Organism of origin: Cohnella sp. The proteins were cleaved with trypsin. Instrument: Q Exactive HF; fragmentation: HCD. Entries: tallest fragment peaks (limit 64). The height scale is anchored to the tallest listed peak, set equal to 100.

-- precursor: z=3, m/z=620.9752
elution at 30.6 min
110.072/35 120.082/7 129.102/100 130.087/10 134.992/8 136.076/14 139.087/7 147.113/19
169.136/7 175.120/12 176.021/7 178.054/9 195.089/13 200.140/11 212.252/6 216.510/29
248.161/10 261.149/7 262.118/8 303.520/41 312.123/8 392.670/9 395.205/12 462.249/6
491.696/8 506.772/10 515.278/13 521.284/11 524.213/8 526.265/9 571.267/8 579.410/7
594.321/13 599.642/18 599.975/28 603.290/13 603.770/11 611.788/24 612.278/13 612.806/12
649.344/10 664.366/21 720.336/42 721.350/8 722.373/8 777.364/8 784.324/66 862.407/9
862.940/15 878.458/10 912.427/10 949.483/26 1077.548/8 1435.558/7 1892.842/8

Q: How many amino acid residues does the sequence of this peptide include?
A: The peptide is 17 residues long.

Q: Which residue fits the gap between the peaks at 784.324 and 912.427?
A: Between the peaks lies a gap of 128.103, matching lysine (K), for which the residue mass is 128.095.

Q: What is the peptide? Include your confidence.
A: HGINVQASAAKPYSM[+15.9949]DR (99%)

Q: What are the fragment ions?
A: 175.120 = y1, 524.213 = y4, 784.324 = y6, 392.670 = y6^2, 912.427 = y7, 571.267 = y10^2, 777.364 = y14^2, 195.089 = b2, 521.284 = b5, 261.149 = b5^2, 649.344 = b6, 878.458 = b9, 949.483 = b10, 720.336 = y6-CH4SO, 395.205 = b8-H2O^2, 599.642 = parent-CH4SO^3, 110.072 = imm(H), 136.076 = imm(Y), 599.975 = parent-CH4SO^3 iso1

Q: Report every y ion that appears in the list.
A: y1, y4, y6, y7, y10 and y14.

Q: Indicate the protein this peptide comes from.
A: Argininosuccinate synthase (argG, A0ABT6TX54, Cohnella hashimotonis), residues 167 to 183.

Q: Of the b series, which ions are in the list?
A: b2, b5, b6, b9 and b10.